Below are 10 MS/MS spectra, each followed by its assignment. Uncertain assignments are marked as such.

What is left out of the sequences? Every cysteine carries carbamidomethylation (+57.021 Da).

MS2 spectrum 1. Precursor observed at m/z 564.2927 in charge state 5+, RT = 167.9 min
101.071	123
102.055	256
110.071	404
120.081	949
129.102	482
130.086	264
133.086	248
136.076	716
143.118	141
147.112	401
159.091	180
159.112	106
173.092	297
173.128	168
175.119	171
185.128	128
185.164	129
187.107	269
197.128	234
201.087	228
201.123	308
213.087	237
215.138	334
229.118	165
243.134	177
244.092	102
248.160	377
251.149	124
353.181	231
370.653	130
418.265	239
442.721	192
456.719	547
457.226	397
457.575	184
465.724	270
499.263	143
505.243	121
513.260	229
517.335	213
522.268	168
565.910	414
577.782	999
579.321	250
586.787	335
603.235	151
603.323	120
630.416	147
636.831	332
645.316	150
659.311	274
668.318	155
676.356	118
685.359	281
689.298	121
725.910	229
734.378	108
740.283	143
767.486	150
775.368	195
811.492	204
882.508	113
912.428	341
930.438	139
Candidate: ELQLHGN[Deamidated]HLEYIPDGAFDHLVGLTK
Est. probability: 0.95
PTMs: deamidation on N7 | Mass error: +4.9 ppm | Cleavages seen: 15 of 24
What each peak is: 101.071 imm Q; 102.055 a1; 110.071 imm H; 120.081 imm F; 129.102 y1-H2O; 130.086 y1-NH3; 136.076 imm Y; 147.112 y1; 201.123 y4-NH3²⁺; 213.087 int PD; 215.138 a2; 243.134 b2; 244.092 int DGA; 248.160 y2; 251.149 int LH; 353.181 b3-H2O; 418.265 y4; 456.719 b8-H2O²⁺; 465.724 b8²⁺; 513.260 b9-H2O²⁺; 517.335 y5; 522.268 b9²⁺; 577.782 b10-H2O²⁺; 579.321 y11²⁺; 586.787 b10²⁺; 603.323 b5-H2O; 630.416 y6; 636.831 y12²⁺; 659.311 b11-H2O²⁺; 668.318 b11²⁺; 676.356 y13-H2O²⁺; 685.359 y13²⁺; 767.486 y7; 775.368 b7-H2O; 882.508 y8; 912.428 b8-H2O; 930.438 b8

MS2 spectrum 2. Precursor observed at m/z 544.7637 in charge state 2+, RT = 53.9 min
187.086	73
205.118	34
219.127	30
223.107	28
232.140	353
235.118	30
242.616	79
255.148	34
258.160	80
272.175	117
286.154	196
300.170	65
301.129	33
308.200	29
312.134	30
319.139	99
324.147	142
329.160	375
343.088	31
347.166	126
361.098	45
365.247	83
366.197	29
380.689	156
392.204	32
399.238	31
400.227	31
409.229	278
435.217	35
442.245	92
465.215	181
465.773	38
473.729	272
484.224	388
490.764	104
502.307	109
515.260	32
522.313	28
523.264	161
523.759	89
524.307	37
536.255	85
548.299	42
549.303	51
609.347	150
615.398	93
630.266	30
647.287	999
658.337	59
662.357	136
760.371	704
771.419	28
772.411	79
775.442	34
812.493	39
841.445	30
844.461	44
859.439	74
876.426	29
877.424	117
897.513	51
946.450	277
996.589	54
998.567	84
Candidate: [Carbamyl]-VWLYHDGR
Est. probability: 0.99
PTMs: carbamylation on the N-terminus | Mass error: -6.5 ppm | Cleavages seen: 6 of 7
What each peak is: 232.140 y2; 242.616 y4²⁺; 272.175 int WL-CO; 300.170 int WL; 301.129 int YH; 324.147 y5²⁺; 329.160 b2; 347.166 y3; 380.689 y6²⁺; 442.245 b3; 465.215 y7-NH3²⁺; 473.729 y7²⁺; 484.224 y4; 536.255 p-NH3²⁺; 630.266 y5-NH3; 647.287 y5; 760.371 y6; 946.450 y7

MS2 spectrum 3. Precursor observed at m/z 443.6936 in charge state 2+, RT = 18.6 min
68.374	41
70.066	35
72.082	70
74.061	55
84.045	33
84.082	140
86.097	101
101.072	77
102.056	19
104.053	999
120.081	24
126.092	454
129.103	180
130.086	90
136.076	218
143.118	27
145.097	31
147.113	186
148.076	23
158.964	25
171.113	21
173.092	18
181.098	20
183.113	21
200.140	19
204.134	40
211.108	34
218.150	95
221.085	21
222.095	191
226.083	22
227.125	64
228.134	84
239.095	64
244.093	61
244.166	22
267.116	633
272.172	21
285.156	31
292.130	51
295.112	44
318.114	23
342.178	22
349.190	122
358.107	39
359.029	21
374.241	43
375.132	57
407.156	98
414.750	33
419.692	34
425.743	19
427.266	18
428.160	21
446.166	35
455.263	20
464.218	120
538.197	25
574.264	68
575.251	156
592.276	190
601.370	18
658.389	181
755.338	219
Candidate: MYQDMAK
Est. probability: 0.99
PTMs: none | Mass error: +0.2 ppm | Cleavages seen: 6 of 6
What each peak is: 84.045 imm Q-NH3; 84.082 imm K-NH3; 101.072 imm Q; 104.053 imm M; 129.103 y1-H2O; 130.086 y1-NH3; 136.076 imm Y; 147.113 y1; 200.140 y2-H2O; 218.150 y2; 244.093 int QD; 267.116 a2; 292.130 int YQ; 295.112 b2; 318.114 int DMA; 349.190 y3; 375.132 int QDM; 407.156 int YQD; 464.218 y4; 538.197 b4; 574.264 y5-H2O; 575.251 y5-NH3; 592.276 y5; 755.338 y6

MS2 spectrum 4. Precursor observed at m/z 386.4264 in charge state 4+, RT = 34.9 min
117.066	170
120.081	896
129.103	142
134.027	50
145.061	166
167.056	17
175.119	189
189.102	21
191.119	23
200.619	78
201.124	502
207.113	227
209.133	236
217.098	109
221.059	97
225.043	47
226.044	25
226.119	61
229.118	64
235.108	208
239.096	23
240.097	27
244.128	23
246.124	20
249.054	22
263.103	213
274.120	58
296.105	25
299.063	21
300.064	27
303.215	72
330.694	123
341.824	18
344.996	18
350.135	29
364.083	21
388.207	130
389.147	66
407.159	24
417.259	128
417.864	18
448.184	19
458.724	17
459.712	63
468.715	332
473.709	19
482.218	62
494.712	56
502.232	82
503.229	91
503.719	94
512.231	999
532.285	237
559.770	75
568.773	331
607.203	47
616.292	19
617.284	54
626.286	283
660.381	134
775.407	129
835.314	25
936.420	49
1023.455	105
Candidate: GSFDISCDKDN[Deamidated]KR
Est. probability: 0.99
PTMs: deamidation on N11 | Mass error: -1.0 ppm | Cleavages seen: 7 of 12
What each peak is: 117.066 a2; 120.081 imm F; 145.061 b2; 175.119 y1; 201.124 int IS; 207.113 int SF-CO; 217.098 int SF-H2O; 229.118 int DI; 235.108 int SF; 244.128 int DK; 263.103 int FD; 274.120 b3-H2O; 303.215 y2; 341.824 y8³⁺; 350.135 int SFD; 389.147 b4-H2O; 407.159 b4; 417.864 y10³⁺; 459.712 y7-H2O²⁺; 468.715 y7²⁺; 502.232 b5-H2O; 503.229 y8-H2O²⁺; 503.719 y8-NH3²⁺; 512.231 y8²⁺; 559.770 y9-H2O²⁺; 568.773 y9²⁺; 617.284 y10-H2O²⁺; 626.286 y10²⁺; 936.420 y7; 1023.455 y8

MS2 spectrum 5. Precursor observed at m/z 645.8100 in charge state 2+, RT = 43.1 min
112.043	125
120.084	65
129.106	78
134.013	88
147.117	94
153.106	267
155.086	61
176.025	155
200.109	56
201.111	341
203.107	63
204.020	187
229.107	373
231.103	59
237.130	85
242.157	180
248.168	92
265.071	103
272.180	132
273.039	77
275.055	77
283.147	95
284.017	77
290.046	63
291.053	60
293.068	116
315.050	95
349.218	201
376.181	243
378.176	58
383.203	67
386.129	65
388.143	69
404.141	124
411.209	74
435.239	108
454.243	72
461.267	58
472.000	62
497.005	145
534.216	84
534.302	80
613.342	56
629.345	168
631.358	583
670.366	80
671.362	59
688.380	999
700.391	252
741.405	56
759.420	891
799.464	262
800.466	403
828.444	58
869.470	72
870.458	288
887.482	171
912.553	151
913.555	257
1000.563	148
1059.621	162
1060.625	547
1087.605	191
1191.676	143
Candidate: [Carbamyl]-CSLQAGPGQTTK
Est. probability: 0.55
What each peak is: 613.342 y6-H2O

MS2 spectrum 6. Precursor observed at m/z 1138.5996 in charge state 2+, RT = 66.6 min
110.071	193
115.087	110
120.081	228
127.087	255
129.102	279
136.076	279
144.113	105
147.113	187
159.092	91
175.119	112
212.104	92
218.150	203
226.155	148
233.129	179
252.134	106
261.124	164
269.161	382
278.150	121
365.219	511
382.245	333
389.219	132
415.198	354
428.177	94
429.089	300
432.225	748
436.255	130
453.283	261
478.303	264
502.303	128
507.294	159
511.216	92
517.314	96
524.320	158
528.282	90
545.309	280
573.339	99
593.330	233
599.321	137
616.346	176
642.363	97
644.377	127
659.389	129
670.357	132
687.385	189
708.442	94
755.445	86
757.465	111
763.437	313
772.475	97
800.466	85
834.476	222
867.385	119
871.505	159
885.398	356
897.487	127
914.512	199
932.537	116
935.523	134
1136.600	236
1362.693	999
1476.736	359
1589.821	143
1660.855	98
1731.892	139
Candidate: [Carbamyl]-YPKLAALNPESNTAGLDIFAK
Est. probability: 0.90
Lower-ranked matches: YPK[Carbamyl]LAALNPESNTAGLDIFAK (0.05)
PTMs: carbamylation on the N-terminus | Mass error: -0.1 ppm | Cleavages seen: 15 of 20
What each peak is (best match): 120.081 imm F; 129.102 y1-H2O; 136.076 imm Y; 147.113 y1; 212.104 int NP; 218.150 y2; 226.155 int PK; 365.219 y3; 415.198 b3-NH3; 428.177 int NPES; 432.225 b3; 478.303 y4; 517.314 a4; 528.282 b4-NH3; 545.309 b4; 593.330 y5; 599.321 b5-NH3; 616.346 b5; 659.389 a6; 670.357 b6-NH3; 687.385 b6; 763.437 y7; 772.475 a7; 800.466 b7; 834.476 y8; 897.487 b8-NH3; 914.512 b8; 935.523 y9; 1136.600 y11; 1362.693 y13; 1476.736 y14; 1589.821 y15; 1660.855 y16; 1731.892 y17

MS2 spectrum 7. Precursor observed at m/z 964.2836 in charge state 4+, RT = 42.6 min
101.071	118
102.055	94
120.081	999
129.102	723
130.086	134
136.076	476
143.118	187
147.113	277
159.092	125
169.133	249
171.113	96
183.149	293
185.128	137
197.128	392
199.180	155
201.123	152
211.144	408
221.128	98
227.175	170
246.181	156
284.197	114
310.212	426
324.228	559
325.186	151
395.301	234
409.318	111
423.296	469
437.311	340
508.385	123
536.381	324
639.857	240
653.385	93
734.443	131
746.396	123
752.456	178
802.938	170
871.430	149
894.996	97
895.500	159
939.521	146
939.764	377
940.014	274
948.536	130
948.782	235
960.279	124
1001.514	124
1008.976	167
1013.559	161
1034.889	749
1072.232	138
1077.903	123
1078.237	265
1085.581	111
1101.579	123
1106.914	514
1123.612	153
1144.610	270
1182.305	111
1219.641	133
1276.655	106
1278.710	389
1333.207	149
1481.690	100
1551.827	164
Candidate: VPLLLSEPINIIDALEM[Oxidation]RDAVEKPQEFTIVAFVK
Est. probability: 0.90
PTMs: oxidation on M17 | Mass error: +2.6 ppm | Cleavages seen: 11 of 33
What each peak is: 101.071 imm Q; 102.055 imm E; 120.081 imm F; 129.102 y1-H2O; 130.086 y1-NH3; 143.118 int AV-CO; 147.113 y1; 169.133 a2; 171.113 int AV; 183.149 int PL-CO; 185.128 int AL; 197.128 b2; 199.180 int LL-CO; 201.123 int LS; 211.144 int PL; 227.175 int LL; 246.181 y2; 284.197 int IVA; 310.212 b3; 324.228 int PLL; 325.186 int PIN; 395.301 a4; 423.296 b4; 437.311 int PLLL; 508.385 a5; 536.381 b5; 639.857 y11²⁺; 653.385 int PLLLSE; 734.443 b7-H2O; 752.456 b7; 1034.889 y27³⁺; 1077.903 y28³⁺; 1078.237 y28³⁺ M+1; 1106.914 y29³⁺; 1144.610 y30³⁺; 1182.305 y31³⁺; 1276.655 y22²⁺; 1278.710 y11; 1333.207 y23²⁺; 1551.827 y27²⁺

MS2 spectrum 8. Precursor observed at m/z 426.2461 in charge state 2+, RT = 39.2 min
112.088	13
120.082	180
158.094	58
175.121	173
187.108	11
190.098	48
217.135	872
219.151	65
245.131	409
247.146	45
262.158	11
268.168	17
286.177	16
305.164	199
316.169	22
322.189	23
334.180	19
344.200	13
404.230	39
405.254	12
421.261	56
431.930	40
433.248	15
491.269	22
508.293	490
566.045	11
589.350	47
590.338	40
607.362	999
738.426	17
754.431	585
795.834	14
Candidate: PFVSVFR
Est. probability: 0.99
PTMs: none | Mass error: +8.8 ppm | Cleavages seen: 6 of 6
What each peak is: 112.088 imm R-NH3; 120.082 imm F; 158.094 y1-NH3; 175.121 y1; 187.108 int VS; 217.135 a2; 219.151 int FV-CO; 245.131 b2; 247.146 int FV; 268.168 int VSV-H2O; 286.177 int VSV; 305.164 y2-NH3; 316.169 int FVS-H2O; 322.189 y2; 334.180 int FVS; 344.200 b3; 404.230 y3-NH3; 421.261 y3; 433.248 int FVSV; 491.269 y4-NH3; 508.293 y4; 589.350 y5-H2O; 590.338 y5-NH3; 607.362 y5; 754.431 y6

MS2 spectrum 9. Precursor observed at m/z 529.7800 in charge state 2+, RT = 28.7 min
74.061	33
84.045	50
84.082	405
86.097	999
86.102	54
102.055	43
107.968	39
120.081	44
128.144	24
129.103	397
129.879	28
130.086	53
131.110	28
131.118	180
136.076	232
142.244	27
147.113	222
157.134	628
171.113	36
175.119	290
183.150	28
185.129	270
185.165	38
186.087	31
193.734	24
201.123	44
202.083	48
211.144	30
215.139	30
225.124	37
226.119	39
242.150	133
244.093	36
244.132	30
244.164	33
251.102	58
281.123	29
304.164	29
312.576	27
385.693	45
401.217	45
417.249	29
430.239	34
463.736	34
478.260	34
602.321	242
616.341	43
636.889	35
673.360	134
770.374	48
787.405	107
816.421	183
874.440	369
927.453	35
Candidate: ALSNAANLQ[Deamidated]R
Est. probability: 0.90
PTMs: deamidation on Q9 | Mass error: -5.8 ppm | Cleavages seen: 7 of 9
What each peak is: 86.097 imm L/I; 157.134 a2; 175.119 y1; 185.129 b2; 186.087 int NA; 201.123 int LS; 202.083 int SN; 244.164 a3; 304.164 y2; 385.693 y7-NH3²⁺; 417.249 y3; 602.321 y5; 673.360 y6; 770.374 y7-NH3; 787.405 y7; 874.440 y8

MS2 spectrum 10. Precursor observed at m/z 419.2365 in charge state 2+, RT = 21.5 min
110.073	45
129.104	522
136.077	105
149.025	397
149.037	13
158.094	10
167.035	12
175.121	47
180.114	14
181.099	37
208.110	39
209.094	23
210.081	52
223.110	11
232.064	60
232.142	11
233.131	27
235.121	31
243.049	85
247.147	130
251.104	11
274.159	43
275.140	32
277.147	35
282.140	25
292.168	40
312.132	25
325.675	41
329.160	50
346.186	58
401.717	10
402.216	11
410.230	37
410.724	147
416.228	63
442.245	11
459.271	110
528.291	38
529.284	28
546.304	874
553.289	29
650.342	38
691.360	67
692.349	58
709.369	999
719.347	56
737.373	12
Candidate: KYSLNGR
Est. probability: 0.99
PTMs: none | Mass error: +9.5 ppm | Cleavages seen: 6 of 6
What each peak is: 136.077 imm Y; 158.094 y1-NH3; 175.121 y1; 223.110 int YS-CO; 232.142 y2; 251.104 int YS; 274.159 b2-H2O; 275.140 b2-NH3; 292.168 b2; 329.160 y3-NH3; 346.186 y3; 410.230 p-H2O²⁺; 410.724 p-NH3²⁺; 442.245 y4-NH3; 459.271 y4; 528.291 y5-H2O; 546.304 y5; 691.360 y6-H2O; 709.369 y6

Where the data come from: Sample source (organism): Homo sapiens. Digestion of the proteins employed trypsin. The technique used to fragment the peptides was HCD.